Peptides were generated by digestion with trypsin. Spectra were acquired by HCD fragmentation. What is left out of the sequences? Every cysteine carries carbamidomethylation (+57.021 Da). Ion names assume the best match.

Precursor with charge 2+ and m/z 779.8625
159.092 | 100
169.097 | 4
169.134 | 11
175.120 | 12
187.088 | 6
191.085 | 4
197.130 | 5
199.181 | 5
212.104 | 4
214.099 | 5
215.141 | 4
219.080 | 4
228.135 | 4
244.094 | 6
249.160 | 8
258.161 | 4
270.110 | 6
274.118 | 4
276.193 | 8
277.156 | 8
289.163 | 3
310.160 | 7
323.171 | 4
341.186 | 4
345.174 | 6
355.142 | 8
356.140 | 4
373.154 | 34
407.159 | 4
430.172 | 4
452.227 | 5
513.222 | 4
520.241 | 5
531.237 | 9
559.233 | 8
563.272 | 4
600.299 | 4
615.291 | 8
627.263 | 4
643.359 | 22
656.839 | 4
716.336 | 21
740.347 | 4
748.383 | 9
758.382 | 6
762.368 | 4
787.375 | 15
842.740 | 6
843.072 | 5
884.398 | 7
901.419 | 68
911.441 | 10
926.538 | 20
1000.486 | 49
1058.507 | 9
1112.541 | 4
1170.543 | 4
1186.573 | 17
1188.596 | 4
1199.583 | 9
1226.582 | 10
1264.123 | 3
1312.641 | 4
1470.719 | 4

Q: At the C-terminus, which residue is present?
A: Arginine (R)

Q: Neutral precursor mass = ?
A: Neutral mass = 2 × (m/z − 1.00728) = 1557.710 Da.

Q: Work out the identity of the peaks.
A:
175.120 y1
289.163 y2
452.227 y3
615.291 y4
716.336 y5
787.375 y6
901.419 y7
1000.486 y8
1186.573 y9
373.154 b3
559.233 b4
884.398 y7-NH3
355.142 b3-H2O
531.237 a4
159.092 W immonium

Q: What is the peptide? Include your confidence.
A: {"ADWWVNATYYNR": 0.99}

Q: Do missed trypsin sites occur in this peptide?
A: No site was missed.